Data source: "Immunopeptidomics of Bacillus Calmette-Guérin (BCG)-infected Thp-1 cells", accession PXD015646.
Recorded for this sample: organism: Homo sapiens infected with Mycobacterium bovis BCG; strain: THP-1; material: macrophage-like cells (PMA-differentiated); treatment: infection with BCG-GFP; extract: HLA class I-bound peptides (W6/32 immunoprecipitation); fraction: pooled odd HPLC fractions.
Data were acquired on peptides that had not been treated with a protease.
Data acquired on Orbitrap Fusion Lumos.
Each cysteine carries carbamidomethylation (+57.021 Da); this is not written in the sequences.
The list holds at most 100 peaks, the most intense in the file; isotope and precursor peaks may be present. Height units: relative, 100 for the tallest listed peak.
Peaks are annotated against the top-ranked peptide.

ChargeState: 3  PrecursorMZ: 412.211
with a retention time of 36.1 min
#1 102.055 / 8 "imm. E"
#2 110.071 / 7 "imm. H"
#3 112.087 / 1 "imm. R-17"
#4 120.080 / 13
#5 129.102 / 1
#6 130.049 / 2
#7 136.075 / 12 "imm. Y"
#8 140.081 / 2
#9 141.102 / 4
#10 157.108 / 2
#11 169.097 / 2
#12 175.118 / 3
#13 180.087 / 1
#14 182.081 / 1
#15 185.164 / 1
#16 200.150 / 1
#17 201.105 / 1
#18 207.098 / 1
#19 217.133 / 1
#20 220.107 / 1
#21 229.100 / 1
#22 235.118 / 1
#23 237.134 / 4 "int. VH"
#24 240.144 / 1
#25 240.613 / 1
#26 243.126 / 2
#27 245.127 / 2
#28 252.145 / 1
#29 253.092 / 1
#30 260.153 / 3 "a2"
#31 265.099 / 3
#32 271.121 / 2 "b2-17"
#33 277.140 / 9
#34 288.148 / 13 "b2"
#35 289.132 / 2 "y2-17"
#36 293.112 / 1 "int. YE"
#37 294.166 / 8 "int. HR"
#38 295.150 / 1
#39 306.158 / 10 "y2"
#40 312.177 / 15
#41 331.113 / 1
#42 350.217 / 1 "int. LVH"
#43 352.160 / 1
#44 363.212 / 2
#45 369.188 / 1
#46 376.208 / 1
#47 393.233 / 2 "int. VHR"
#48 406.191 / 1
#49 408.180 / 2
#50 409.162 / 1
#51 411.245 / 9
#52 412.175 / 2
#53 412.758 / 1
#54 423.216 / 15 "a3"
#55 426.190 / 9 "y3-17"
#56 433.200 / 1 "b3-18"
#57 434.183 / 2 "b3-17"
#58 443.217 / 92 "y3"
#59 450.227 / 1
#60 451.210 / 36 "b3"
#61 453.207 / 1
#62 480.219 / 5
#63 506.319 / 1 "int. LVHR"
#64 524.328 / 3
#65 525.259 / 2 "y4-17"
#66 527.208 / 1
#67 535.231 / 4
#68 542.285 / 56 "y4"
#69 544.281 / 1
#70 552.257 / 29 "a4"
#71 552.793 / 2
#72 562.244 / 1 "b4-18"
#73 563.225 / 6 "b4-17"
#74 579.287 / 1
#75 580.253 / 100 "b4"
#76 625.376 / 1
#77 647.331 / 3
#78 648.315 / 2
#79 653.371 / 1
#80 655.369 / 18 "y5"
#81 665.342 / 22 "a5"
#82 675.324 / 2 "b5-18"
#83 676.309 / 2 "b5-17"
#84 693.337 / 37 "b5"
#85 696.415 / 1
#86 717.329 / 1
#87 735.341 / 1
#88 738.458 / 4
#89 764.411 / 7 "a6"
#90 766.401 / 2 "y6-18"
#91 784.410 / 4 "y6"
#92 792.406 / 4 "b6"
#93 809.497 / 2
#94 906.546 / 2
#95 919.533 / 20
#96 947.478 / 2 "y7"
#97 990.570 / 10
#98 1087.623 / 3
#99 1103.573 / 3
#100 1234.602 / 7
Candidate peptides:
1) RMYELVHRM (prob. 99%)
Mods: none; Formula: C53H87N17O13S2; Explained intensity: 75%; Backbone bonds with an ion: 6 of 8; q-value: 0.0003; Protein match: mRNA export factor GLE1 (GLE1, Q53GS7); Residues: 133-141; Stretches of unproven order: R1-M2, R8-M9